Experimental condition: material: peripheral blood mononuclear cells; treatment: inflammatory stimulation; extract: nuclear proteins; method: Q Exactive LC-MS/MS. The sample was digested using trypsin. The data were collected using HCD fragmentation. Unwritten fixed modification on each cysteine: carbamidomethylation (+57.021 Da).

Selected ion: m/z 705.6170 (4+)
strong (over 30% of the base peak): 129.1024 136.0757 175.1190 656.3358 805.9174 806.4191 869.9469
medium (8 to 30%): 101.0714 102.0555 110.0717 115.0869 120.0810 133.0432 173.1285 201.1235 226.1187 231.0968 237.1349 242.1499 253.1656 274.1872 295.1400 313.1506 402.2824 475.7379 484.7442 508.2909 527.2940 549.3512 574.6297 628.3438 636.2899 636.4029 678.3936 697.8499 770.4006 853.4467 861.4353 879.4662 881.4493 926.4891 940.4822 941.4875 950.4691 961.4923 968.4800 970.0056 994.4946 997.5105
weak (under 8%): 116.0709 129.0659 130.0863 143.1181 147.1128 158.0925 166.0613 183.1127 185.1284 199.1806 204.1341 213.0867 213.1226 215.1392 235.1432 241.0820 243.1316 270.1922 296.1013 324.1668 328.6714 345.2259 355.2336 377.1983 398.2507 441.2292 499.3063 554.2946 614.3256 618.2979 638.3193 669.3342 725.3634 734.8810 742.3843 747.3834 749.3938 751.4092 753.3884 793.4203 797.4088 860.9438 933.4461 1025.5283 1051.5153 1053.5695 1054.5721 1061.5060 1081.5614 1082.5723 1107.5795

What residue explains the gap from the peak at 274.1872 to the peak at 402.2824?
The interval measures 128.0952 and matches lysine (K), residue mass 128.0950.

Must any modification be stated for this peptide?
No modifications to list.

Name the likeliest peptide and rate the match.
LRQEEPQSLQAAVRTDGFDEFKVR 0.99

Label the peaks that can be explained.
mz,ion
175.1190,y1
274.1872,y2
402.2824,y3
549.3512,y4
678.3936,y5
793.4203,y6
940.4822,y7
997.5105,y8
734.8810,y12 2+
770.4006,y13 2+
805.9174,y14 2+
869.9469,y15 2+
926.4891,y16 2+
970.0056,y17 2+
270.1922,b2
398.2507,b3
527.2940,b4
656.3358,b5
328.6714,b5 2+
753.3884,b6
377.1983,b6 2+
881.4493,b7
441.2292,b7 2+
968.4800,b8
484.7442,b8 2+
1081.5614,b9
158.0925,y1-NH3
797.4088,y14-NH3 2+
860.9438,y15-H2O 2+
861.4353,y15-NH3 2+
961.4923,y17-NH3 2+
1025.5283,y18-NH3 2+
253.1656,b2-NH3
638.3193,b5-H2O
950.4691,b8-H2O
475.7379,b8-H2O 2+
628.3438,a5
1053.5695,a9
173.1285,internal-SL-CO
183.1127,internal-SL-H2O
201.1235,internal-SL
226.1187,internal-PQ
242.1499,internal-LQ
295.1400,internal-PQS-H2O
313.1506,internal-PQS
554.2946,internal-PQSLQ
101.0714,imm(Q)
102.0555,imm(E)
120.0810,imm(F)
806.4191,y14 2+ 13C
941.4875,y7 13C
1054.5721,a9 13C
1082.5723,b9 13C

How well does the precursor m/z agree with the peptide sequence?
Compared with the calculated m/z (705.6163), the error amounts to +1.0 ppm.

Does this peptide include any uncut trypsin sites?
Count: 3. Location: after R2, R14 and K22.

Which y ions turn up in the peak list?
y1, y2, y3, y4, y5, y6, y7, y8, y12, y13, y14, y15, y16 and y17.